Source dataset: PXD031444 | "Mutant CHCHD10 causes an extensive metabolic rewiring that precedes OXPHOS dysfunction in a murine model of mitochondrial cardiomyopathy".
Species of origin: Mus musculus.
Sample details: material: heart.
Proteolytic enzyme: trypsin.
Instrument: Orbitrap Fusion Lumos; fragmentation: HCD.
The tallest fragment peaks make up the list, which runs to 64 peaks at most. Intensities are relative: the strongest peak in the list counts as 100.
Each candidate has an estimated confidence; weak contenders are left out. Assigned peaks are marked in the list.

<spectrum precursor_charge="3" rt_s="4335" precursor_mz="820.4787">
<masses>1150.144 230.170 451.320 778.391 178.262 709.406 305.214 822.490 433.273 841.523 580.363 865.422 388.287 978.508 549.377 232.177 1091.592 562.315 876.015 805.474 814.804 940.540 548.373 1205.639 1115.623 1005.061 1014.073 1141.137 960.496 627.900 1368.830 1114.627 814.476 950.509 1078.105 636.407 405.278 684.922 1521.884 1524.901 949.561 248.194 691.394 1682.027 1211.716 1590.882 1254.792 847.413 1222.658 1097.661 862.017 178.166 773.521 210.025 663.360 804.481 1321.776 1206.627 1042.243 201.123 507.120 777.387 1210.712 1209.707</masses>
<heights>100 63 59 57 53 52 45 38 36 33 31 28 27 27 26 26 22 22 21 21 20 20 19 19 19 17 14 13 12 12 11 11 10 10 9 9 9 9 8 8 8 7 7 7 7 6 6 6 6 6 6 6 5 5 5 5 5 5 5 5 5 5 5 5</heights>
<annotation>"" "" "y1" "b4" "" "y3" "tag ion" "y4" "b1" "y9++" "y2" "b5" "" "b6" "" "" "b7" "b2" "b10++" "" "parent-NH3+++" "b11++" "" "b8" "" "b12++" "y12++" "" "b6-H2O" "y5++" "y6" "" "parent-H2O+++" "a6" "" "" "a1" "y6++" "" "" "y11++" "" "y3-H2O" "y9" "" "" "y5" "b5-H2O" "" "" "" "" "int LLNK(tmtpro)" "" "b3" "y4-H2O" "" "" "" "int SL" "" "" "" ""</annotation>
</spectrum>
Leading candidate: (tmtpro)-QETDSLLNK(tmtpro)IEEK(tmtpro)
Probability correct: 0.99
Formula: C89[13C]21H186N20[15N]6O35
Error: +1.7 ppm
Bond coverage: 12 of 12